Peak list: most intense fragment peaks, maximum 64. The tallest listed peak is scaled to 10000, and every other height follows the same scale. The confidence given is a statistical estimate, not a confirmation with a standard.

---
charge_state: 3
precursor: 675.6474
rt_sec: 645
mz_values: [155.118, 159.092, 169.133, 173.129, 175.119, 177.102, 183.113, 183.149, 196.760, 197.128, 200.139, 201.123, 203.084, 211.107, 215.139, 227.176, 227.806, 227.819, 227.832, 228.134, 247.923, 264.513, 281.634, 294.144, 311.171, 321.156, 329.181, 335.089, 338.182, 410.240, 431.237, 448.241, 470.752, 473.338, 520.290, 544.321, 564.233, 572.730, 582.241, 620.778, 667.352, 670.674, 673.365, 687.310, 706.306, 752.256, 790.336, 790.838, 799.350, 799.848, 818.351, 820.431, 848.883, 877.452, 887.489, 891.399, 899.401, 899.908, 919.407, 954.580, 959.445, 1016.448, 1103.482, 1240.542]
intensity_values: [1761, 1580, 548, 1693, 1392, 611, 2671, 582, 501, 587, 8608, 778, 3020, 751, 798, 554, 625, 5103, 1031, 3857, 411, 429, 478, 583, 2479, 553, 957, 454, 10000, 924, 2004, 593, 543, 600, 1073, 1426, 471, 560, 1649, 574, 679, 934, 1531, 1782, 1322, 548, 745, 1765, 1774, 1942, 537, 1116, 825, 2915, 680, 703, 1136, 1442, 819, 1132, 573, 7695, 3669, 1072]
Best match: NLTVWGNHSPTMYADYR
Estimated probability: 99%
Modifications: none
Elemental formula: C90H129N25O27S
Precursor error: -0.3 ppm
Matched intensity: 64%
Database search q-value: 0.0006
Peaks accounted for:
159.092 immonium W
173.129 int. TV-CO
175.119 y1
183.113 int. TV-H2O
197.128 int. LT-H2O
200.139 a2
201.123 int. TV
211.107 b2-NH3
215.139 int. LT
228.134 b2
311.171 b3-H2O
321.156 y2-NH3
329.181 b3
338.182 y2
410.240 b4-H2O
620.778 y10^2
687.310 y5
706.306 y12^2
790.336 y13-H2O^2
790.838 y13-NH3^2
799.350 y13^2
799.848 y13^2 isotope
818.351 y6
848.883 y14^2
899.401 y15^2
899.908 y15^2 isotope
919.407 y7
1016.448 y8
1103.482 y9
1240.542 y10

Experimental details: Cleavage enzyme: trypsin. Acquisition was done on Orbitrap Exploris 240.